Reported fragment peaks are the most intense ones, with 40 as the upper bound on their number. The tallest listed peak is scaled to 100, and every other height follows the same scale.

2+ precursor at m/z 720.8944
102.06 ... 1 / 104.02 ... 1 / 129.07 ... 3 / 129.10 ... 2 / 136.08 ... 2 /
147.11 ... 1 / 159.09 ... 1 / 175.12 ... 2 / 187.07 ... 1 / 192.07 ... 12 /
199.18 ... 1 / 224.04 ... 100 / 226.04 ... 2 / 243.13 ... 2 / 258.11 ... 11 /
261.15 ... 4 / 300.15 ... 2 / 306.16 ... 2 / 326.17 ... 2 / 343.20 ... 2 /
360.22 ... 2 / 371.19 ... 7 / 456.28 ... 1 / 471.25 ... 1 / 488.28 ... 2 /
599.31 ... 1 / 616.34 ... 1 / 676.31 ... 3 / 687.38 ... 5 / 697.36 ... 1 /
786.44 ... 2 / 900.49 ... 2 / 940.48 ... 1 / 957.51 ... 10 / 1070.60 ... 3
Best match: AGELIGNVAQQVGGK [confident]
Modifications: none; Molecular formula: C61H105N19O21; Matched intensity: 32%; Bonds covered: 12 of 14; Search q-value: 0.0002; Precursor neutral mass: 1439.774 Da; Order not shown by the fragments: A1-G2
Annotated peaks:
mz,ion
102.06,imm(E)
129.07,b2
129.10,y1-H2O
147.11,y1
258.11,b3
261.15,y3
300.15,GEL internal
343.20,y4-NH3
360.22,y4
371.19,b4
471.25,y5-NH3
488.28,y5
599.31,y6-NH3
616.34,y6
687.38,y7
786.44,y8
900.49,y9
940.48,y10-NH3
957.51,y10
1070.60,y11

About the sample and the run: Enzymatic digestion was performed using trypsin. Data were collected on Q Exactive HF.